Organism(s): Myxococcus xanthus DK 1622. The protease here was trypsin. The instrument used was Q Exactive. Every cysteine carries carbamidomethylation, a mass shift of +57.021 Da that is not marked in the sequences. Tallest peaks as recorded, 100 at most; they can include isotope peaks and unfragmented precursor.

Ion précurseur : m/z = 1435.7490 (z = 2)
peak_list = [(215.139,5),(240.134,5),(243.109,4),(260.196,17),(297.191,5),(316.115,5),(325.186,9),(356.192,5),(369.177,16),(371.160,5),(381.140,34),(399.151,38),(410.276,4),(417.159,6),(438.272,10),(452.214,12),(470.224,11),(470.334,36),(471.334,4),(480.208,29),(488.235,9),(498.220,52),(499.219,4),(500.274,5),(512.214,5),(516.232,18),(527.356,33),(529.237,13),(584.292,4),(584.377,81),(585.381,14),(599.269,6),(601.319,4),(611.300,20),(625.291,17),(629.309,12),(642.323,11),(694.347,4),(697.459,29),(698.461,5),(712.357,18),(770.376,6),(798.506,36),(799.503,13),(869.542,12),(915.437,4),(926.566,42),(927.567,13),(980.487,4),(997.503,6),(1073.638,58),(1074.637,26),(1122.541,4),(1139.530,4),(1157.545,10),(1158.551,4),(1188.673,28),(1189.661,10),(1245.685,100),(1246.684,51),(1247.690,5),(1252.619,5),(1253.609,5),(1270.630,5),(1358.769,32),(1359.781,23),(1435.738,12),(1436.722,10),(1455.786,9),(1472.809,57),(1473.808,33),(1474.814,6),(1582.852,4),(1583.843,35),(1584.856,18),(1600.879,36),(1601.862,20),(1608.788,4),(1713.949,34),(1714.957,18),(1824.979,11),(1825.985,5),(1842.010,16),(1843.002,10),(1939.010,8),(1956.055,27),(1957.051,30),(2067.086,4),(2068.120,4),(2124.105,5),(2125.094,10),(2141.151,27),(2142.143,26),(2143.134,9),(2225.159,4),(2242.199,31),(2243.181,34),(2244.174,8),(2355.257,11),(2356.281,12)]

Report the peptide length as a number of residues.
Number of residues: 28.

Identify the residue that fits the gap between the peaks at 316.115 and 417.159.
The difference is 101.044, which corresponds to threonine (T), residue mass 101.048.

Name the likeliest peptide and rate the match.
EEGTVITGQNQLQNLGDFGATLGGPILK
How sure: firm, 99%

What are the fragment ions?
y2 = 260.196, y4 = 470.334, y5 = 527.356, y6 = 584.377, y7 = 697.459, y8 = 798.506, y9 = 869.542, y10 = 926.566, y11 = 1073.638, y12 = 1188.673, y13 = 1245.685, y14 = 1358.769, y15 = 1472.809, y16 = 1600.879, y17 = 1713.949, y18 = 1842.010, y19 = 1956.055, y21 = 2141.151, y22 = 2242.199, y23 = 2355.257, b3 = 316.115, b4 = 417.159, b5 = 516.232, b6 = 629.309, b9 = 915.437, b11 = 1157.545, b12 = 1270.630, y15-NH3 = 1455.786, y16-H2O = 1582.852, y16-NH3 = 1583.843, y18-NH3 = 1824.979, y19-NH3 = 1939.010, y20-NH3 = 2067.086, y21-NH3 = 2124.105, y22-NH3 = 2225.159, b4-H2O = 399.151, b5-H2O = 498.220, b6-H2O = 611.300, b7-H2O = 712.357, b11-H2O = 1139.530, b12-H2O = 1252.619, b12-NH3 = 1253.609, b15-NH3 = 1608.788, a5 = 488.235, a6 = 601.319, int(IT) = 215.139, int(QN) = 243.109, int(LGGP) = 325.186, int(NQL) = 356.192, y4 isotope = 471.334, b5-H2O isotope = 499.219, y6 isotope = 585.381, y7 isotope = 698.461, y8 isotope = 799.503, y10 isotope = 927.567, y11 isotope = 1074.637, b11 isotope = 1158.551, y13 isotope = 1246.684, y13 2nd isotope = 1247.690, y14 isotope = 1359.781, y15 isotope = 1473.808, y15 2nd isotope = 1474.814, y16-NH3 isotope = 1584.856, y17 isotope = 1714.957, y18-NH3 isotope = 1825.985, y18 isotope = 1843.002, y19 isotope = 1957.051, y21-NH3 isotope = 2125.094, y21 isotope = 2142.143, y21 2nd isotope = 2143.134

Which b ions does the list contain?
b3, b4, b5, b6, b9, b11 and b12.

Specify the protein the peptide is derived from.
TonB-dependent transporter Oar (oar, P38370), residues 271 to 298.

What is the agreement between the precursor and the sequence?
Computed m/z 1435.7484, giving +0.5 ppm error.